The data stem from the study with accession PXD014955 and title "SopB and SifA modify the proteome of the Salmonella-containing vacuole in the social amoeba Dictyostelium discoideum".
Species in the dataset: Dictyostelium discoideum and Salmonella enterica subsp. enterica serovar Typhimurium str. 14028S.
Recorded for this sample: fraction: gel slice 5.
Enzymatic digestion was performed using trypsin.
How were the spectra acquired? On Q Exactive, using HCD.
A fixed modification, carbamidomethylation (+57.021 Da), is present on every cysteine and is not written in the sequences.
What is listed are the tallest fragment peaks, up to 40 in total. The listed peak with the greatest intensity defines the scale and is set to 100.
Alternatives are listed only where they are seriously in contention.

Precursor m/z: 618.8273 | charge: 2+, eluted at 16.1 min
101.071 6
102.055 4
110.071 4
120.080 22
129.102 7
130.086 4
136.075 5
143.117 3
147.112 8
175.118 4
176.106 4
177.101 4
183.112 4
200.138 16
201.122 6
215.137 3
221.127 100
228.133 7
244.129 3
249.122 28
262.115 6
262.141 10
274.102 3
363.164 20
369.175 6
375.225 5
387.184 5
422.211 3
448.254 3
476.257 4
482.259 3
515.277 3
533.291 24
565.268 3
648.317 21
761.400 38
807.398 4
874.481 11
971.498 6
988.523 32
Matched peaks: 221.127: a_2; 761.400: y_7; 988.523: y_9; 249.122: b_2; 533.291: y_5; 120.080: Imm-F; 648.317: y_6; 363.164: b_3; 200.138: internal NI-CO; 874.481: y_8; 262.141: y_2; 147.112: y_1; 129.102: y_1-H2O; 228.133: internal NI; 971.498: y_9-NH3; 387.184: internal LDGT; 375.225: y_3; 130.086: y_1-NH3; 215.137: internal TI; 274.102: internal DGT; 515.277: y_5-H2O; 244.129: y_2-H2O
Proposed peptide: TFNILDGTIDK
Probability: 0.99
Mods: none
Error: +0.2 ppm
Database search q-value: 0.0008
From protein: Methylcrotonoyl-CoA carboxylase beta chain, mitochondrial (mccb, Q8T2J9)
Location: 50-60
Protein's organism: Dictyostelium discoideum
Precursor neutral mass: 1235.640 Da